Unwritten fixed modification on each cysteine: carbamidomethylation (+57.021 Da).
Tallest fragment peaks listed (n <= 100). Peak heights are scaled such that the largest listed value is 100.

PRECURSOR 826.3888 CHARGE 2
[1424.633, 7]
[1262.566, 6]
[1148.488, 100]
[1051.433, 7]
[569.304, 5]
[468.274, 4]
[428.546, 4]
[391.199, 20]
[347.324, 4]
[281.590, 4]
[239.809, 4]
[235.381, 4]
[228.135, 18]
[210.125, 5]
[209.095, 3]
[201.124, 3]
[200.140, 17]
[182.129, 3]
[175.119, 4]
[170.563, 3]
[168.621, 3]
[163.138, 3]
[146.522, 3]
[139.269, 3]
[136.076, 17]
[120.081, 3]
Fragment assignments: y1 +R 175.119 | y8 1051.433 | y9 +P 1148.488 | y11 +YL 1424.633 | b2 +QV 228.135 | b3 +Y 391.199 | b2-H2O 210.125 | a2 200.140 | imm Y 136.076
Sequences that fit: {"QVYLPMSYCYATR": 0.90}
Modified residues: only the fixed ones
Elemental formula: C74H110N18O21S2
Calculated monoisotopic mass: 1650.7534 Da
Bond coverage: 5 of 12
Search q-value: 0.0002
Protein match: Lanosterol synthase (Lss, Q8BLN5)
Species: Mus musculus
Observed mass: 1650.763 Da
Order not fixed by the main ion series: Q1-V2, M6-T12

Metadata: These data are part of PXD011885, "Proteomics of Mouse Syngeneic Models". Origin (species): Mus musculus. Sample conditions: strain: RENCA; tumor type: renal cancer; extract: membrane-enriched fraction. Enzymatic digestion was performed using trypsin. Spectra from Q Exactive, fragmentation method HCD.